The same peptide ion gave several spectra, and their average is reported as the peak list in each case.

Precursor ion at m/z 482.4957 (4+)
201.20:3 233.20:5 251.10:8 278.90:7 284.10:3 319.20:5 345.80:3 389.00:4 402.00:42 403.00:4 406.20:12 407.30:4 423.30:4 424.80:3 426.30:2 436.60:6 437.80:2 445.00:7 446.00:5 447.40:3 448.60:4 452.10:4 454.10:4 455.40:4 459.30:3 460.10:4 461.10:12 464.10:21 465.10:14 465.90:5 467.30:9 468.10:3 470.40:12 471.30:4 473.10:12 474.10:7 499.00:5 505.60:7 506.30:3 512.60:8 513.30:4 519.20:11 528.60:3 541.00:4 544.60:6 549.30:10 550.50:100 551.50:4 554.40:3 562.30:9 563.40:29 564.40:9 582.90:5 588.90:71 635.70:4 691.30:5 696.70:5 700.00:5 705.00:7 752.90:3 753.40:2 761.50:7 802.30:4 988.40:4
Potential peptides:
* YDIHQFLAHPWISGSR: very high
Chemical formula: C90H127N25O23 | Calculated monoisotopic mass: 1925.9537 Da | Intensity explained: 52% | Cleavages seen: 12 of 15 | Source protein: Serine/threonine-protein kinase srk1 (srk1, O94547) | Species: Schizosaccharomyces pombe | Order not shown by the fragments: P10-W11, G14-R16
Fragment annotation:
201.20 3 ?
233.20 5 ?
251.10 8 ?
278.90 7 b2
284.10 3 ?
319.20 5 y3
345.80 3 ?
389.00 4 ?
402.00 42 ?
403.00 4 ?
406.20 12 y4
407.30 4 y4 isotope
423.30 4 ?
424.80 3 ?
426.30 2 ?
436.60 6 ?
437.80 2 ?
445.00 7 ?
446.00 5 ?
447.40 3 ?
448.60 4 ?
452.10 4 ?
454.10 4 ?
455.40 4 ?
459.30 3 ?
460.10 4 ?
461.10 12 y8-18^2 or y12-18^3
464.10 21 ?
465.10 14 ?
465.90 5 ?
467.30 9 ?
468.10 3 ?
470.40 12 y8^2 or b11^3
471.30 4 ?
473.10 12 ?
474.10 7 ?
499.00 5 ?
505.60 7 y9^2
506.30 3 ?
512.60 8 y13^3
513.30 4 ?
519.20 11 y5
528.60 3 ?
541.00 4 ?
544.60 6 ?
549.30 10 ?
550.50 100 y14^3
551.50 4 ?
554.40 3 ?
562.30 9 y10^2
563.40 29 b9^2
564.40 9 ?
582.90 5 ?
588.90 71 y15^3
635.70 4 y11^2
691.30 5 ?
696.70 5 ?
700.00 5 y12^2
705.00 7 ?
752.90 3 ?
753.40 2 ?
761.50 7 ?
802.30 4 y7
988.40 4 b8

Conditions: The sample is from Schizosaccharomyces pombe. For these spectra the fragmentation method was CID. The fragment scans are low resolution (about ±0.5 m/z).